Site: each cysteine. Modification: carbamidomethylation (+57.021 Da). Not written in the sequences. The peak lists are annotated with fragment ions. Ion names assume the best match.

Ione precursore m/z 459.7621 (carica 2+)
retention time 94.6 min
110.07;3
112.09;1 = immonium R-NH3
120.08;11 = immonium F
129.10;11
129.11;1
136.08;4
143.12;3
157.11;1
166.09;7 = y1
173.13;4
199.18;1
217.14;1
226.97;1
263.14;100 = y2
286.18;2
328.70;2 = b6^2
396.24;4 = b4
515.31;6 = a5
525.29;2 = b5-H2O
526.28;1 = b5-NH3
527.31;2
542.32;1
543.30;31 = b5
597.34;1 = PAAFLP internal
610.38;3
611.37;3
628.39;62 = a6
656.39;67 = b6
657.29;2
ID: RPAAFLPF 99%
Mods: none
Formula: C46H67N11O9
Theoretical neutral mass: 917.5123 Da
Precursor error: -2.9 ppm
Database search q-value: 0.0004
Protein match: Sideroflexin-4 (SFXN4, Q6P4A7)
Protein's organism: Homo sapiens
Neutral mass: 917.510 Da

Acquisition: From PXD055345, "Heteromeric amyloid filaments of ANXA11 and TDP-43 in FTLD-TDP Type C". Organism of origin: Homo sapiens. Proteolysis was carried out with chymotrypsin. Tandem mass spectra were obtained on Q Exactive Plus by means of HCD fragmentation.